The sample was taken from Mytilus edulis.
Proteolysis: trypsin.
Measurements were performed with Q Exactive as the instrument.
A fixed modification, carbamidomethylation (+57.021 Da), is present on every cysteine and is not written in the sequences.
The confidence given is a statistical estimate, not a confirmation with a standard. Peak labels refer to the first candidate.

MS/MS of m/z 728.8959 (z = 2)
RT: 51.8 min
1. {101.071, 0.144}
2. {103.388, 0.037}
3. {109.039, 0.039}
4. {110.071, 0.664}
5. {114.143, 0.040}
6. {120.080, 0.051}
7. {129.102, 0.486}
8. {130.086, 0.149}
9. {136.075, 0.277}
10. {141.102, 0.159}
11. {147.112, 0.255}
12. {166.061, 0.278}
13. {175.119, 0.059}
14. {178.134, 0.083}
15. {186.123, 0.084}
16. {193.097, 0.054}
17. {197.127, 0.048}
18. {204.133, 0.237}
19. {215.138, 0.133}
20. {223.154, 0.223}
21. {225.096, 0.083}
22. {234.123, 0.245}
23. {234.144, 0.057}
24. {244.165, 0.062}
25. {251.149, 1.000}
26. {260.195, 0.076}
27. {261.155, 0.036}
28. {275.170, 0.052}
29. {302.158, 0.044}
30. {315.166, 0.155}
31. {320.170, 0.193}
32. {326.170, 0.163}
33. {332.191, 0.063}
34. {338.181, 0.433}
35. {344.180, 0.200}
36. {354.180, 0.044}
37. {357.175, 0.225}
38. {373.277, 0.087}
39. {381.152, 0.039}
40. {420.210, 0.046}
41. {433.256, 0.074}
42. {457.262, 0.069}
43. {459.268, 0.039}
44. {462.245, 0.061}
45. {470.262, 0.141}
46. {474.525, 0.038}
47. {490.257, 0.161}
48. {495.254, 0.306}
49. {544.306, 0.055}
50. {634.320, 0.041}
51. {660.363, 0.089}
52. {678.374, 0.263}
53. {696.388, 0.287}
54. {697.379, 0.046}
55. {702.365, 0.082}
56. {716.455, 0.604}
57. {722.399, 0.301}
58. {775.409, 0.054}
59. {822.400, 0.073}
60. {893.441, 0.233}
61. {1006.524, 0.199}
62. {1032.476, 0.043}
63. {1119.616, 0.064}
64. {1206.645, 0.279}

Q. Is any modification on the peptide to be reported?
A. No, none.

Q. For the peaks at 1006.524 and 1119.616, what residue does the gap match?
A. The step is 113.092; leucine or isoleucine (L/I) has residue mass 113.084 and matches it.

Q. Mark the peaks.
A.
147.112  y1+ +K
204.133  y2+ +G
332.191  y3+ +Q
495.254  y4+ +Y
822.400  y8+
893.441  y9+ +A
1006.524  y10+ +L
1119.616  y11+ +I
1206.645  y12+ +S
251.149  b2+ +LH
338.181  b3+ +S
129.102  y1-H2O+
130.086  y1-NH3+
186.123  y2-H2O+
315.166  y3-NH3+
634.320  y6-NH3+
320.170  b3-H2O+
433.256  b4-H2O+
223.154  a2+
225.096  internal-HS
101.071  Q immonium
110.071  H immonium
136.075  Y immonium

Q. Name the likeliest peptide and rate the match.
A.
1. LHSILANGGVYQGK (prob. 0.99)

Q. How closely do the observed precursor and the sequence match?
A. Error -4.2 ppm vs. calculated m/z 728.8990.

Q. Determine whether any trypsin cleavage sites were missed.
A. No.

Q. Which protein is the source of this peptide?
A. Beta-lactamase-related domain-containing protein (MEDL_13152, A0A8S3QUN7), residues 298 to 311.

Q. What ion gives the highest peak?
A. It is b2+ at m/z 251.149: the first 2 residues (LH), charge 1+.